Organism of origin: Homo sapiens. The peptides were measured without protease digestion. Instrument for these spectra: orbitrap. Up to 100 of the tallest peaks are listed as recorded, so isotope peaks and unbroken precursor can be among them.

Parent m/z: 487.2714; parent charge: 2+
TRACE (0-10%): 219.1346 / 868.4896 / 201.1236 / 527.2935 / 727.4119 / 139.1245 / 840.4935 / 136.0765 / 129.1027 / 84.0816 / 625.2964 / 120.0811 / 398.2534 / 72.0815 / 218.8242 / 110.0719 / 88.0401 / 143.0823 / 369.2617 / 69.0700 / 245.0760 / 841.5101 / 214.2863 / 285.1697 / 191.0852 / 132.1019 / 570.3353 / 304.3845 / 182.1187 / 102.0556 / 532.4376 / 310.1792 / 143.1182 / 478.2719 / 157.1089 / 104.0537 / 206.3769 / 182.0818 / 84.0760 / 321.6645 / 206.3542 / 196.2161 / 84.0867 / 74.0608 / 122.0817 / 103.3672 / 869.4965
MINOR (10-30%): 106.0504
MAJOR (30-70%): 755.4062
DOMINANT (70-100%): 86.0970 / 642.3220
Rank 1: RQLEDILS
Estimated confidence: 99%
Next best: none
PTMs: none
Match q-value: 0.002
Source protein: Alpha-taxilin (TXLNA, P40222)
Location: 77-84
Order not shown by the fragments: R1-Q2
Peak annotations: 106.0504 (y1), 219.1346 (y2), 285.1697 (b2), 398.2534 (b3), 527.2935 (b4), 642.3220 (b5), 321.6645 (b5^2), 755.4062 (b6), 868.4896 (b7), 88.0401 (y1-18), 201.1236 (y2-18), 625.2964 (b5-17), 727.4119 (a6), 840.4935 (a7), 245.0760 (int. ED), 86.0970 (imm L/I), 102.0556 (imm E), 869.4965 (b7 iso1)